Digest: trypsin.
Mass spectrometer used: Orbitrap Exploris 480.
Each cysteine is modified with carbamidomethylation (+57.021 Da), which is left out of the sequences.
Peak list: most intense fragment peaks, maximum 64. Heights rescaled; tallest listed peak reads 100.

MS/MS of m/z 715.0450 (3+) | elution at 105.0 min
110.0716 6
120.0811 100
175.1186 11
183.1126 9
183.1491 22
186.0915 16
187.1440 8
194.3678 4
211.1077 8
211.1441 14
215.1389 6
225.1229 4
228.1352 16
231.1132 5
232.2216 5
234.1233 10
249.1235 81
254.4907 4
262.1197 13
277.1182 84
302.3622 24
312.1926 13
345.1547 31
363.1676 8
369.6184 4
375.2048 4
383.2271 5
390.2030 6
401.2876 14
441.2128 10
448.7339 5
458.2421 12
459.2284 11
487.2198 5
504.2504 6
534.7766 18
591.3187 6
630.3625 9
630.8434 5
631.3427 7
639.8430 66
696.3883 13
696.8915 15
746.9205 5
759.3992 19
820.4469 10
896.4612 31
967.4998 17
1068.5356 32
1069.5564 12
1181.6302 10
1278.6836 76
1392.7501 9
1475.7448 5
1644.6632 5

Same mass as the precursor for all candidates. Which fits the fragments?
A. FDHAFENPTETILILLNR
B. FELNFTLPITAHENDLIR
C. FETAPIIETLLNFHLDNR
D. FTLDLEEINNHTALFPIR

FELNFTLPITAHENDLIR, labeled B.

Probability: 0.99
Labelled peaks: 120.0811 (imm(F)) | 277.1182 (b(2)) | 249.1235 (a(2)) | 1278.6836 (y(11)) | 639.8430 (y(11) 2+) | 1068.5356 (y(9)) | 345.1547 (internal-NFT-H2O) | 896.4612 (y(7)) | 183.1491 (internal-LP-CO) | 759.3992 (y(6)) | 534.7766 (y(9) 2+) | 967.4998 (y(8)) | 228.1352 (internal-LN) | 696.8915 (y(12) 2+ iso1) | 401.2876 (y(3)) | 211.1441 (internal-LP) | 696.3883 (y(12) 2+) | 262.1197 (internal-NF) | 312.1926 (internal-TLP) | 175.1186 (y(1)) | 234.1233 (internal-NF-CO) | 820.4469 (y(14) 2+) | 1181.6302 (y(10)) | 630.3625 (y(5)) | 363.1676 (internal-NFT) | 187.1440 (internal-TL-CO) | 631.3427 (y(11)-H2O 2+ iso1) | 215.1389 (internal-TL) | 504.2504 (b(4)) | 390.2030 (b(3)) | 591.3187 (y(10) 2+) | 110.0716 (imm(H)) | 487.2198 (b(4)-NH3) | 448.7339 (y(7) 2+) | 383.2271 (internal-PITA) | 630.8434 (y(11)-H2O 2+) | 375.2048 (internal-LNF)